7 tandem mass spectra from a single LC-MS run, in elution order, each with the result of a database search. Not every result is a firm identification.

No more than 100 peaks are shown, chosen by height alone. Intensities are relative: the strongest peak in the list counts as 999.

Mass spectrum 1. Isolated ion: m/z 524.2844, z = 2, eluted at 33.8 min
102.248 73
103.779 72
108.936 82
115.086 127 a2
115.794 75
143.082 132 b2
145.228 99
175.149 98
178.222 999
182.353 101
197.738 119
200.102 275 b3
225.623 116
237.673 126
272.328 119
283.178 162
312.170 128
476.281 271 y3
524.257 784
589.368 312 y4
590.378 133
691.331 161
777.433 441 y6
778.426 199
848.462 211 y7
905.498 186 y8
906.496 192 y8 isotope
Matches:
  AAGAGMISK[GG]K 70%
  AAGAGMISKK[GG] 25%

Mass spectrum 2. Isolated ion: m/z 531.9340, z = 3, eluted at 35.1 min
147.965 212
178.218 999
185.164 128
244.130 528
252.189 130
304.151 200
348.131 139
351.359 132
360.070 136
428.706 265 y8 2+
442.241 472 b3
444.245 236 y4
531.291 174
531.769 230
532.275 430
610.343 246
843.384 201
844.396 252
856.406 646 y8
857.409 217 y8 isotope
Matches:
  K[GG]AQPAQPADEPAEK 90%

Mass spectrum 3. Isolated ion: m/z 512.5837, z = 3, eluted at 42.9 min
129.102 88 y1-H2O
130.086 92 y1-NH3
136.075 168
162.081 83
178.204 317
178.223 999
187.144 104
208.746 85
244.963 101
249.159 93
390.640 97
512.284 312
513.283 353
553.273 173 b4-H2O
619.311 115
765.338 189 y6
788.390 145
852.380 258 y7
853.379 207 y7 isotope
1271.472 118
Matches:
  EAQK[GG]ISDDLM[Oxidation]QK 60%

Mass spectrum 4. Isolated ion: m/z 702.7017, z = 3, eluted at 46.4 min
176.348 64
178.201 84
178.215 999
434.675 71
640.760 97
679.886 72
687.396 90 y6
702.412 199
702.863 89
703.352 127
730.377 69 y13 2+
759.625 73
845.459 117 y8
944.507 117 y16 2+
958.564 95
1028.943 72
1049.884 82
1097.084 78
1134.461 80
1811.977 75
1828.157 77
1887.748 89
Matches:
  FASK[GG]VNQC[Carbamidomethyl]VIGTAQANRK 60%

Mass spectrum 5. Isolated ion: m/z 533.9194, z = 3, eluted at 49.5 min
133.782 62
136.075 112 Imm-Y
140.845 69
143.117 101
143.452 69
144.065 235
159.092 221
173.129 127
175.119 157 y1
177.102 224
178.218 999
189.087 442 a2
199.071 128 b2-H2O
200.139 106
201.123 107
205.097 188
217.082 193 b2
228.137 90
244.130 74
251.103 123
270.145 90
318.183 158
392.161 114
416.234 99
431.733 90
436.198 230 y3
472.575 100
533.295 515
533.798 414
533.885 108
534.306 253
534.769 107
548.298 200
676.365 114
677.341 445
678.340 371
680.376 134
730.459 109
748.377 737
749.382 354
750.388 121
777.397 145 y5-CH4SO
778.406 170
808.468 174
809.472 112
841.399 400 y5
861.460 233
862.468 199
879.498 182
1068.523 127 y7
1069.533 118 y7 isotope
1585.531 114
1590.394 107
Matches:
  DTDSINLYK[GG]NM[Oxidation]R 90%

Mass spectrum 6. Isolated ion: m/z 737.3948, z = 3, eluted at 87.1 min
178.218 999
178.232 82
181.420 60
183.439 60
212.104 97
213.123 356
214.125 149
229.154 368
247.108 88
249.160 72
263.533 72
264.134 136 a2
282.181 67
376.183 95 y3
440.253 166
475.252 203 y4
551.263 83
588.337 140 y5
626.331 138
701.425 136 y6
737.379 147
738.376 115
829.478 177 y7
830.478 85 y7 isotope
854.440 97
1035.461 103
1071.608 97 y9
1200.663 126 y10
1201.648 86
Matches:
  QYYLSK[GG]IEELQLIVNDK 90%

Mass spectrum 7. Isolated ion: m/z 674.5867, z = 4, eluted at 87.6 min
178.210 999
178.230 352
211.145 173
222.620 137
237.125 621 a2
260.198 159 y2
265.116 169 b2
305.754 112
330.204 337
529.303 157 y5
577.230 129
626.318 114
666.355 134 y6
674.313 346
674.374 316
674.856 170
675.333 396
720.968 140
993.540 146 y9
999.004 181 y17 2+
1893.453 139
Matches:
  TYTAYVDLEK[GG]DFAAEVVHPGDLK 90%

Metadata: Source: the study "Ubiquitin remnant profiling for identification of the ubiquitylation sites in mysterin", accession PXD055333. Sample source (organism): Homo sapiens. The sample: strain: HEK293T; material: cells; genotype: mysterin wild type overexpression; extract: K-ε-GG ubiquitin remnant peptide enrichment. The sample was digested using trypsin. Precursors were fragmented using HCD; instrument: Orbitrap Fusion Lumos.